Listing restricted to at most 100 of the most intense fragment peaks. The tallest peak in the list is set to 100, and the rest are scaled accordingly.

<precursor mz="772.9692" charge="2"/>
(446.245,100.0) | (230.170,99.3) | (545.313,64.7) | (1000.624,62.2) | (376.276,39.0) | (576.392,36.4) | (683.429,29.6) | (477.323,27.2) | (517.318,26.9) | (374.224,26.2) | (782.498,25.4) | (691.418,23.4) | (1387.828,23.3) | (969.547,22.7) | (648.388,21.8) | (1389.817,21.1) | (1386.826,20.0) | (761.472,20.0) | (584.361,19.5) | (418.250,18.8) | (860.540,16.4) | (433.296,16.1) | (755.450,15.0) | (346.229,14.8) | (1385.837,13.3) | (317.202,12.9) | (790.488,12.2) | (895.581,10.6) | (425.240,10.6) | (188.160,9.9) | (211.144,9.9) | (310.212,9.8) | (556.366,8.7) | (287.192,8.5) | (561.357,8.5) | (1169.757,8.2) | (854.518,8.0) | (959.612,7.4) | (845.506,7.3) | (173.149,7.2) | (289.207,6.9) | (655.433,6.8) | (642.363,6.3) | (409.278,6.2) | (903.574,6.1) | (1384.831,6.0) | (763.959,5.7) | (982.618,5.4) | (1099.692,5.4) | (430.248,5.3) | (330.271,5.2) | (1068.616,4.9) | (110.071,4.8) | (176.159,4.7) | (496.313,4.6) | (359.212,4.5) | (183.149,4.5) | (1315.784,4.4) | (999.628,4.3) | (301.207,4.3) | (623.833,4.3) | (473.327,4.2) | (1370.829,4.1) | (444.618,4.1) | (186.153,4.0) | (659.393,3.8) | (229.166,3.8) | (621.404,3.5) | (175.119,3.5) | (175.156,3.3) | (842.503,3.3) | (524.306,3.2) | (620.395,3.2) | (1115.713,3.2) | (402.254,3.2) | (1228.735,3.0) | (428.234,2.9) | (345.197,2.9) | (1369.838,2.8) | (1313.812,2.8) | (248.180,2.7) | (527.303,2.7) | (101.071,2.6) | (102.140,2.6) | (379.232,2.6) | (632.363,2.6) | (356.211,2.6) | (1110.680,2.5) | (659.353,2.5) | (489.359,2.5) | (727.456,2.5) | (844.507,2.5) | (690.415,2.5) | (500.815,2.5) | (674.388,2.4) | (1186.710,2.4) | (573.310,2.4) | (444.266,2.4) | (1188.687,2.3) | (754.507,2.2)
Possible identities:
1) [TMT6plex]-SEVPLVDVTK[TMT6plex] (confidence 99%)
Chemical formula: C64[13C]8H123N13[15N]2O21
Calculated mass: 1543.9227 Da
Mass error: +0.7 ppm
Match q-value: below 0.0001
From protein: Unconventional myosin-Ib (Myo1b, Q05096)
Position in protein: 1027-1036
Organism: Rattus norvegicus
Order taken from the database: none
Fragment ions: 446.245: b2 | 230.170: tag ion | 545.313: b3 | 1000.624: y7 | 376.276: y1 | 576.392: y3 | 477.323: y2 | 517.318: a3 | 691.418: y4 | 969.547: b7 | 418.250: a2 | 755.450: b5 | 317.202: b1 | 790.488: y5 | 425.240: internal PLVD | 211.144: internal PL | 310.212: internal VPL | 854.518: b6 | 289.207: a1 | 642.363: b4 | 409.278: internal VPLV | 903.574: y6 | 763.959: p-H2O++ | 982.618: y7-H2O | 1099.692: y8 | 1068.616: b8 | 183.149: internal PL-CO | 524.306: internal PLVDV | 1228.735: y9 | 428.234: b2-H2O | 527.303: b3-H2O | 727.456: a5 | 500.815: y7++ | 674.388: y4-NH3

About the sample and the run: The sample material stems from Rattus norvegicus. Sample details: strain: INS-1E; material: cell lysate; medium: Krebs-Ringer bicarbonate HEPES buffer; multiplexed conditions: high glucose 16.7 mM and low glucose 2.5 mM at 5, 30 and 60 min. The proteins were cleaved with trypsin. The experiment used LTQ Orbitrap Elite as its mass spectrometer.